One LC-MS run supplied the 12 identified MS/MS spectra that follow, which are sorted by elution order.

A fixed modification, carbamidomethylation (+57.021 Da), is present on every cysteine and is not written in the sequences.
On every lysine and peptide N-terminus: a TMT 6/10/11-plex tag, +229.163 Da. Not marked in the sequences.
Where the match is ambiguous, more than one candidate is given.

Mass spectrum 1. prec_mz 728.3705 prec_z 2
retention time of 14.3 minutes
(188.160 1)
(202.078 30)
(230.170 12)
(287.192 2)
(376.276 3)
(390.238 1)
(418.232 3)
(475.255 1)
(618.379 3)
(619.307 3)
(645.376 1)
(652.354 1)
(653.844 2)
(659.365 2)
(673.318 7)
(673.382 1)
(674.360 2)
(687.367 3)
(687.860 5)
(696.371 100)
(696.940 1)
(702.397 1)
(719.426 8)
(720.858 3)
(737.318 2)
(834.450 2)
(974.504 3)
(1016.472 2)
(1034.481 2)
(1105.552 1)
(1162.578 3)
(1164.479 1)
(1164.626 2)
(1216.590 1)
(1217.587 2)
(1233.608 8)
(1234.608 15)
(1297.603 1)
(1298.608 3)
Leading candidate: GMGM[Oxidation]DTQNK
Confidence in the match: 0.90
Modified residues: oxidation on M4
Backbone bonds with an ion: 7 of 8
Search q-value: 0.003
Explained peaks: 230.170 = cleaved tag, 287.192 = b1, 376.276 = y1, 390.238 = a2, 418.232 = b2, 475.255 = b3, 618.379 = y3, 673.318 = b5-CH4SO, 696.371 = parent-CH4SO^2+, 702.397 = y4-NH3, 719.426 = y4, 737.318 = b5, 834.450 = y5, 1016.472 = b8-CH4SO, 1105.552 = y8-CH4SO

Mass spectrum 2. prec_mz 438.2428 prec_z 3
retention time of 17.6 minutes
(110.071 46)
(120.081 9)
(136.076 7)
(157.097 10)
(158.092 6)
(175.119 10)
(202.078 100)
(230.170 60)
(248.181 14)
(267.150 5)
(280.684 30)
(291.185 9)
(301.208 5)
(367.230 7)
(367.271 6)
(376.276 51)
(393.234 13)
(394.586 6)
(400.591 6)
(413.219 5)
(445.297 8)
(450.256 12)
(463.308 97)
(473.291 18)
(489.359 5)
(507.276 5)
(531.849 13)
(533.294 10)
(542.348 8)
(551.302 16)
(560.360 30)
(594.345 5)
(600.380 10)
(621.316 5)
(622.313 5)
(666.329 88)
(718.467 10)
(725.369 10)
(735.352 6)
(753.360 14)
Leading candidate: YGTDSPSK
Confidence in the match: 0.99
Modified residues: only the fixed ones
Backbone bonds with an ion: 7 of 7
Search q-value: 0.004
Explained peaks: 136.076 = immonium Y, 230.170 = cleaved tag, 280.684 = y3^2+, 376.276 = y1, 393.234 = b1, 445.297 = y2-H2O, 450.256 = b2, 463.308 = y2, 533.294 = b3-H2O, 542.348 = y3-H2O, 551.302 = b3, 560.360 = y3, 666.329 = b4, 725.369 = a5, 735.352 = b5-H2O, 753.360 = b5

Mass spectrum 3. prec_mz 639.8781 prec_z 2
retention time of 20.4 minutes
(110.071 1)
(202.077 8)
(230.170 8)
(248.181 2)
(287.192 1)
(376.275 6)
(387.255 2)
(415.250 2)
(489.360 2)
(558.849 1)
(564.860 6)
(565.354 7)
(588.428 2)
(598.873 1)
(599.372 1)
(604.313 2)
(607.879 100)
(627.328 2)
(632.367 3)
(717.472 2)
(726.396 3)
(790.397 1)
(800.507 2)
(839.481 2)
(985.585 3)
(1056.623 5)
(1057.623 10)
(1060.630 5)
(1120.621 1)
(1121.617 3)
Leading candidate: GQM[Oxidation]EVLK
Confidence in the match: 0.90
Modified residues: oxidation on M3
Backbone bonds with an ion: 6 of 6
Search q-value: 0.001
Explained peaks: 230.170 = cleaved tag, 287.192 = b1, 376.275 = y1, 387.255 = a2, 415.250 = b2, 489.360 = y2, 588.428 = y3, 607.879 = parent-CH4SO^2+, 627.328 = b4-CH4SO, 717.472 = y4, 726.396 = b5-CH4SO, 790.397 = b5, 800.507 = y5-CH4SO, 839.481 = b6-CH4SO

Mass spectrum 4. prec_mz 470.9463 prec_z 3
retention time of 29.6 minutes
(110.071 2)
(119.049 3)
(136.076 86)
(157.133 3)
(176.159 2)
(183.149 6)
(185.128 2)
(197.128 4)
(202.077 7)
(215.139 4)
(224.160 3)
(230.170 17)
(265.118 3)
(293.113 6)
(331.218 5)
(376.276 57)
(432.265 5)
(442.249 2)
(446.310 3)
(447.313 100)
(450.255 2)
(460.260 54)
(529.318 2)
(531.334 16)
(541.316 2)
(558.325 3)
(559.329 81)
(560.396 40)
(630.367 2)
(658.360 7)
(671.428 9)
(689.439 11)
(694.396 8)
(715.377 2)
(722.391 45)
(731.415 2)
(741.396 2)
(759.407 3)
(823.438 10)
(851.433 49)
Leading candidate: TEVYELAK
Confidence in the match: 0.99
Modified residues: only the fixed ones
Backbone bonds with an ion: 7 of 7
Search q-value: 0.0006
Explained peaks: 136.076 = immonium Y, 157.133 = int. LA-CO, 185.128 = int. LA, 224.160 = y2^2+, 230.170 = cleaved tag, 265.118 = int. YE-CO, 293.113 = int. YE, 331.218 = b1, 376.276 = y1, 432.265 = a2, 442.249 = b2-H2O, 447.313 = y2, 460.260 = b2, 531.334 = a3, 541.316 = b3-H2O, 559.329 = b3, 560.396 = y3, 671.428 = y4-H2O, 689.439 = y4, 694.396 = a4, 722.391 = b4, 823.438 = a5, 851.433 = b5

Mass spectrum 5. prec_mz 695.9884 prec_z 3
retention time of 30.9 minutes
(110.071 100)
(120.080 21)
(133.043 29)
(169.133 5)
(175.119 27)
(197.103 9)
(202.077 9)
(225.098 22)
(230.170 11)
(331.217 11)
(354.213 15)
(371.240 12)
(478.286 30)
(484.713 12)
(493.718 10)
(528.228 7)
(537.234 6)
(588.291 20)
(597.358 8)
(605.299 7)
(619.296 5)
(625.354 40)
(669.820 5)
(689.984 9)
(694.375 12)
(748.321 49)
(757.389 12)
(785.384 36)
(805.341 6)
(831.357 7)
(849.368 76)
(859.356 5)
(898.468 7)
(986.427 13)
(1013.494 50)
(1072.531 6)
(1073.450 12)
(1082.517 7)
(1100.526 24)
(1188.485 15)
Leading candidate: TFFCIDSHTCGCPVR
Confidence in the match: 0.99
Modified residues: only the fixed ones
Backbone bonds with an ion: 12 of 14
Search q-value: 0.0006
Explained peaks: 110.071 = immonium H, 120.080 = immonium F, 133.043 = immonium C(cam), 175.119 = y1, 197.103 = int. SH-CO, 225.098 = int. SH, 230.170 = cleaved tag, 331.217 = b1, 354.213 = y3-NH3, 371.240 = y3, 478.286 = b2, 484.713 = y8-H2O^2+, 493.718 = y8^2+, 528.228 = y9-H2O^2+, 537.234 = y9^2+, 588.291 = y5, 597.358 = a3, 619.296 = b8^2+, 625.354 = b3, 669.820 = b9^2+, 689.984 = parent-H2O^3+, 748.321 = y6, 757.389 = a4, 785.384 = b4, 831.357 = y7-H2O, 849.368 = y7, 898.468 = b5, 986.427 = y8, 1013.494 = b6, 1072.531 = a7, 1073.450 = y9, 1082.517 = b7-H2O, 1100.526 = b7, 1188.485 = y10

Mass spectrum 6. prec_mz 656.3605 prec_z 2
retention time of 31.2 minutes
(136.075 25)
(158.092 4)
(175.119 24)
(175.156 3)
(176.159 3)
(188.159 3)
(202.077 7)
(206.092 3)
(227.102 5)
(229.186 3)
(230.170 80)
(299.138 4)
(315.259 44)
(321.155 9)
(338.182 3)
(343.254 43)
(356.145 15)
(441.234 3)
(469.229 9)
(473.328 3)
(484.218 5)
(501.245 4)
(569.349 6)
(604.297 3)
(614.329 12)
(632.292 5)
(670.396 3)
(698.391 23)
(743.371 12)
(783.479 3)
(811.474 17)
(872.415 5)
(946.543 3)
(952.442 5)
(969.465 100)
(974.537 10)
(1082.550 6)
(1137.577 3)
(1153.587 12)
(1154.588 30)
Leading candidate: IPEEIYYR
Confidence in the match: 0.99
Modified residues: only the fixed ones
Backbone bonds with an ion: 7 of 7
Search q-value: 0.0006
Explained peaks: 136.075 = immonium Y, 158.092 = y1-NH3, 175.119 = y1, 227.102 = int. PE, 230.170 = cleaved tag, 315.259 = a1, 321.155 = y2-NH3, 338.182 = y2, 343.254 = b1, 356.145 = int. PEE, 469.229 = int. PEEI, 484.218 = y3-NH3, 501.245 = y3, 569.349 = b3, 614.329 = y4, 632.292 = int. PEEIY, 670.396 = a4, 698.391 = b4, 743.371 = y5, 783.479 = a5, 811.474 = b5, 872.415 = y6, 946.543 = a6, 952.442 = y7-NH3, 969.465 = y7, 974.537 = b6

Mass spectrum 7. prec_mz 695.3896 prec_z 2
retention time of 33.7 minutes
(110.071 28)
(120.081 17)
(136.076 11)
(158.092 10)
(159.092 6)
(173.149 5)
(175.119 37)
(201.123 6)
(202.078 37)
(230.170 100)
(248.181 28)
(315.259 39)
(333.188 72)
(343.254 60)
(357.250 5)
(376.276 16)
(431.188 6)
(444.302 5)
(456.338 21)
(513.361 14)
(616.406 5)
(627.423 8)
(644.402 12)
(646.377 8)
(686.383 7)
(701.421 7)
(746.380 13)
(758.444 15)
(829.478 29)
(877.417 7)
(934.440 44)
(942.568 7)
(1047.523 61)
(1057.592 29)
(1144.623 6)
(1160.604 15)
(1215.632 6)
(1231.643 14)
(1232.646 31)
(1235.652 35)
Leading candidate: IIGMGGALDSAR
Confidence in the match: 0.99
Modified residues: only the fixed ones
Backbone bonds with an ion: 11 of 11
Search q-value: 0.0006
Explained peaks: 158.092 = y1-NH3, 175.119 = y1, 230.170 = cleaved tag, 315.259 = a1, 333.188 = y3, 343.254 = b1, 431.188 = y4-NH3, 456.338 = b2, 513.361 = b3, 616.406 = a4, 644.402 = b4, 686.383 = parent-H2O^2+, 701.421 = b5, 746.380 = y8, 758.444 = b6, 829.478 = b7, 877.417 = y9, 934.440 = y10, 942.568 = b8, 1047.523 = y11, 1057.592 = b9, 1144.623 = b10

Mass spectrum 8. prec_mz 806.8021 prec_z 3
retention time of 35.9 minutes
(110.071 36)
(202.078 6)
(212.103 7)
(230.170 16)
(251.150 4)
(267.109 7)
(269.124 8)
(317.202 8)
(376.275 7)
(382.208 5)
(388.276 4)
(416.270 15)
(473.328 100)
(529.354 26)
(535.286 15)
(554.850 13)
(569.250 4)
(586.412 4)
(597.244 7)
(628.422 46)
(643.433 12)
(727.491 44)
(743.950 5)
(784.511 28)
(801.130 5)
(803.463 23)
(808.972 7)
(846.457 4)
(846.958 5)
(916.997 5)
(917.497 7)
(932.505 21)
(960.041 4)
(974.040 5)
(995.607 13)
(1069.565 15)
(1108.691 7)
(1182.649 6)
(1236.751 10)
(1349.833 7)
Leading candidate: SVIVVGPNLQLHECGIPK
Confidence in the match: 0.99
Modified residues: only the fixed ones
Backbone bonds with an ion: 16 of 17
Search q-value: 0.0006
Explained peaks: 110.071 = immonium H, 212.103 = int. PN, 230.170 = cleaved tag, 251.150 = int. LH, 267.109 = int. HE, 269.124 = int. GPN, 317.202 = b1, 376.275 = y1, 382.208 = int. GPNL, 388.276 = a2, 416.270 = b2, 473.328 = y2, 529.354 = b3, 535.286 = y7^2+, 586.412 = y3, 628.422 = b4, 643.433 = y4, 727.491 = b5, 743.950 = b12^2+, 784.511 = b6, 801.130 = parent-NH3^3+, 803.463 = y5, 846.457 = y13^2+, 846.958 = y13^2+ isotope, 916.997 = b15^2+, 917.497 = b15^2+ isotope, 932.505 = y6, 995.607 = b8, 1069.565 = y7, 1108.691 = b9, 1182.649 = y8, 1236.751 = b10, 1349.833 = b11

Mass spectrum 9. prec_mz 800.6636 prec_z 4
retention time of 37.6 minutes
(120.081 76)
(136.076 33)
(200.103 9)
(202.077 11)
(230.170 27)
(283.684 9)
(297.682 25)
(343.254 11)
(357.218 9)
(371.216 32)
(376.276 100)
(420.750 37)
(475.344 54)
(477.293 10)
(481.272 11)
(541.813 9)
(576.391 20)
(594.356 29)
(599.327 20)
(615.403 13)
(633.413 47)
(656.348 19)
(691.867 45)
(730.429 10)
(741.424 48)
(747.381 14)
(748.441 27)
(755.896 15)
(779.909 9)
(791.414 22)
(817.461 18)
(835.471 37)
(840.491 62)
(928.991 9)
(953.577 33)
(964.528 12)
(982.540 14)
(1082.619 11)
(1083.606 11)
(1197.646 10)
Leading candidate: HNLFVIEDNAQAIGSDYTFSDGTVK
Confidence in the match: 0.99
Modified residues: only the fixed ones
Backbone bonds with an ion: 18 of 24
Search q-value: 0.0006
Explained peaks: 120.081 = immonium F, 136.076 = immonium Y, 200.103 = int. AQ, 230.170 = cleaved tag, 297.682 = b3^2+, 371.216 = b4^2+, 376.276 = y1, 420.750 = b5^2+, 475.344 = y2, 477.293 = b6^2+, 481.272 = b2, 541.813 = b7^2+, 576.391 = y3, 594.356 = b3, 599.327 = b8^2+, 615.403 = y4-H2O, 633.413 = y4, 656.348 = b9^2+, 691.867 = b10^2+, 730.429 = y5-H2O, 741.424 = b4, 747.381 = b11-NH3^2+, 748.441 = y5, 755.896 = b11^2+, 791.414 = b12^2+, 817.461 = y6-H2O, 835.471 = y6, 840.491 = b5, 953.577 = b6, 964.528 = y7-H2O, 982.540 = y7, 1082.619 = b7, 1197.646 = b8

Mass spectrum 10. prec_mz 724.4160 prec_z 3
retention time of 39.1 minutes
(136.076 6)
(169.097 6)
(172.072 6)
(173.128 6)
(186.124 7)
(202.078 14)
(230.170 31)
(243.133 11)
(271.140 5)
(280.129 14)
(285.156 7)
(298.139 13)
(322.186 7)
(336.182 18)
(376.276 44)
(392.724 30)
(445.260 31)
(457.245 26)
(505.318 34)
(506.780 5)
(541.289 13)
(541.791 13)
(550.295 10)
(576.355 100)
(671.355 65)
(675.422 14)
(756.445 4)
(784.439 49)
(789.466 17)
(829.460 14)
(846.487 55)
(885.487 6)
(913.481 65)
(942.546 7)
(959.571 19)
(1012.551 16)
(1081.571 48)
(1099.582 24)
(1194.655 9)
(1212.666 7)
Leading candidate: TNPELEVSIIGNVAEK
Confidence in the match: 0.99
Modified residues: only the fixed ones
Backbone bonds with an ion: 13 of 15
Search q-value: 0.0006
Explained peaks: 172.072 = int. GN, 230.170 = cleaved tag, 243.133 = int. EL, 271.140 = int. GNV, 285.156 = int. IGN, 376.276 = y1, 445.260 = b2, 505.318 = y2, 576.355 = y3, 671.355 = b4, 675.422 = y4, 756.445 = a5, 784.439 = b5, 789.466 = y5, 829.460 = y6-NH3, 846.487 = y6, 885.487 = a6, 913.481 = b6, 942.546 = y7-NH3, 959.571 = y7, 1012.551 = b7, 1081.571 = b8-H2O, 1099.582 = b8, 1194.655 = b9-H2O, 1212.666 = b9

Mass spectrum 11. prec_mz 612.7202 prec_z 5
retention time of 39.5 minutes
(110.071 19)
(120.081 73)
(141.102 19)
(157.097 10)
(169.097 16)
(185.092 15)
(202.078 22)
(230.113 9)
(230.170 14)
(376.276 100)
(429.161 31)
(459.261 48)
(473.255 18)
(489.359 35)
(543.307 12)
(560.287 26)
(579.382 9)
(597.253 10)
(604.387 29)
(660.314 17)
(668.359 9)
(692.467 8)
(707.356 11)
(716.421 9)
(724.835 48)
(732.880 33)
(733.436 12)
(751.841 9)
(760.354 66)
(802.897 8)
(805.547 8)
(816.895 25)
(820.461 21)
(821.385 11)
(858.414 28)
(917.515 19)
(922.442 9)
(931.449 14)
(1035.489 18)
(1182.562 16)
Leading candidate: AGDSFNVDFHEAITQIPAPSEDLK
Confidence in the match: 0.99
Modified residues: only the fixed ones
Backbone bonds with an ion: 16 of 23
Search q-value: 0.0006
Explained peaks: 110.071 = immonium H, 120.081 = immonium F, 141.102 = int. PA-CO, 157.097 = int. PS-CO, 169.097 = int. PA, 185.092 = int. PS, 230.113 = int. TQ, 230.170 = cleaved tag, 376.276 = y1, 429.161 = int. PSED, 459.261 = y6^2+, 473.255 = b3, 489.359 = y2, 543.307 = y8^2+, 560.287 = b4, 597.253 = int. PAPSED, 604.387 = y3, 660.314 = b10^2+, 707.356 = b5, 724.835 = b11^2+, 751.841 = b12-NH3^2+, 760.354 = b12^2+, 816.895 = b13^2+, 820.461 = y5, 858.414 = b14-H2O^2+, 917.515 = y6, 922.442 = b15-H2O^2+, 931.449 = b15^2+, 1035.489 = b8, 1182.562 = b9

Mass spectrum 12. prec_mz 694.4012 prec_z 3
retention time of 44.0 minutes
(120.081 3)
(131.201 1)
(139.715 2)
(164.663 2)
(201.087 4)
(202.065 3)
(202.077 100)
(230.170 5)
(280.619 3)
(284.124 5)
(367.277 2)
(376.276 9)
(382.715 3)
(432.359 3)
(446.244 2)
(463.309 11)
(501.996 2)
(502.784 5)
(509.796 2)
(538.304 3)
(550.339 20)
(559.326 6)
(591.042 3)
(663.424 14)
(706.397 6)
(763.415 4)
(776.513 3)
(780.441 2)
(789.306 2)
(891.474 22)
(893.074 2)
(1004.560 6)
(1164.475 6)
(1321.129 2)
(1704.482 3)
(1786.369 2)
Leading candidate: DLTFGQIAETLLSSK
Confidence in the match: 0.99
Modified residues: only the fixed ones
Backbone bonds with an ion: 10 of 14
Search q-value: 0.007
Explained peaks: 120.081 = immonium F, 230.170 = cleaved tag, 376.276 = y1, 463.309 = y2, 550.339 = y3, 559.326 = b3, 663.424 = y4, 706.397 = b4, 763.415 = b5, 776.513 = y5, 891.474 = b6, 1004.560 = b7

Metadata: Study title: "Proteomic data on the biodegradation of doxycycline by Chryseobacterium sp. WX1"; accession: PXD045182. The material is from Chryseobacterium sp. P567. Conditions of this sample: strain: WX1; material: cells; time: 24 h; medium: doxycycline degradation medium. Cleaved with trypsin. Measured on Orbitrap Exploris 480 (HCD).